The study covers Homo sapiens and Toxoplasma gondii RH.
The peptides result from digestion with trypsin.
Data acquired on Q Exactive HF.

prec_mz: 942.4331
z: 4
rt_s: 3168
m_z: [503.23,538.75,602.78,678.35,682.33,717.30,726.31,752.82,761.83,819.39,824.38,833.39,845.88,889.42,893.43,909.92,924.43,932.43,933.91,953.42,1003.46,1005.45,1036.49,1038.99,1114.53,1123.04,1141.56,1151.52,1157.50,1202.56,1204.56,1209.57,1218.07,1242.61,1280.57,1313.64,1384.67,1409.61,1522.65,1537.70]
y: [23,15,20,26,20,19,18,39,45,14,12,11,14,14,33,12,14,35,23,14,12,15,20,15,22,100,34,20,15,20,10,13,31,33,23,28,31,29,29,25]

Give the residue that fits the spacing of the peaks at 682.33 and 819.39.
The interval measures 137.06 and matches histidine (H), residue mass 137.06.

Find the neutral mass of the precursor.
Mass (neutral) 3765.703 Da, computed as (m/z − 1.00728) × 4.

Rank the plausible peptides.
GRPAGDGAHADAQC(cam)SAPAAGSPVQKEEDEQTPEFSAK (confident)

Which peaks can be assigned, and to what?
y6 at 678.35, y9 at 1036.49, y10 at 1151.52, y11 at 1280.57, y12 at 1409.61, y13 at 1537.70, y14(2+) at 833.39, y18(2+) at 1003.46, y19(2+) at 1038.99, y21(2+) at 1123.04, b8 at 682.33, b9 at 819.39, b11 at 1005.45, b11(2+) at 503.23, b12(2+) at 538.75, b13 at 1204.56, b13(2+) at 602.78, b15(2+) at 726.31, b16 at 1522.65, b16(2+) at 761.83, b18(2+) at 845.88, b20(2+) at 909.92, b21(2+) at 953.42, y14-18(2+) at 824.38, y21-17(2+) at 1114.53, b15-18(2+) at 717.30, b16-18(2+) at 752.82

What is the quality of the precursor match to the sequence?
Since the calculated m/z is 942.4304, the error works out to +2.9 ppm.

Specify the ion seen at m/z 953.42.
m/z 953.42 is identified as b21(2+), representing the first 21 residues (GRPAGDGAHADAQCSAPAAGS), charge 2+.

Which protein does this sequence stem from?
U4/U6 small nuclear ribonucleoprotein, putative (BN1205_070080, A0A0F7V9Y0, Toxoplasma gondii), residues 350 to 386; the same sequence is also encoded elsewhere (other genes: 1).

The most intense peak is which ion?
You are looking at y21(2+) at m/z 1123.04, which corresponds to the last 21 residues (PAAGSPVQKEEDEQTPEFSAK), charge 2+.